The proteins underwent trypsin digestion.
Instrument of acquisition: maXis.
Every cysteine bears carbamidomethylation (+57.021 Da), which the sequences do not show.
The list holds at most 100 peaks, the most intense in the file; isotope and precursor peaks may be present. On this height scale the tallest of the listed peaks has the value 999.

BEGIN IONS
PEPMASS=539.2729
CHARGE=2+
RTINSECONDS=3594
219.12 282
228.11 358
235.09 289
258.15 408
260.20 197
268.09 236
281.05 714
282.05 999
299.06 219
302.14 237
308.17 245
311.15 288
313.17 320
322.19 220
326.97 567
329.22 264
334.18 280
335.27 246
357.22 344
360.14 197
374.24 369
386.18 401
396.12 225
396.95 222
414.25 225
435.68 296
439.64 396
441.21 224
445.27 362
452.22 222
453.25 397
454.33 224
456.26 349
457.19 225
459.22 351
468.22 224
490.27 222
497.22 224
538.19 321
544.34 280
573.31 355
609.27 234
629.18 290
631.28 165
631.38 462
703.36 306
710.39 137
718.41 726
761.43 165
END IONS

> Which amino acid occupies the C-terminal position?
The residue is lysine (K).

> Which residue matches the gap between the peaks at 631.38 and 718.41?
Gap: 87.03 | Match: serine (S) | Residue mass: 87.03

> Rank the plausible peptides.
[+42.0106]-MWSSVANLK (almost certain, 99%)

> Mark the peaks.
260.20: y(2); 374.24: y(3); 445.27: y(4); 544.34: y(5); 631.38: y(6); 718.41: y(7); 360.14: b(2); 357.22: y(3)-NH3

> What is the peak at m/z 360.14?
m/z 360.14: b(2), the first 2 residues (MW), charge 1+.

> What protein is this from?
Golgin candidate 4 (GC4, Q8VYU6), residues 1 to 9 (shared; other genes: 2).

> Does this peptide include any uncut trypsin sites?
No site was missed.

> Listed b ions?
b2.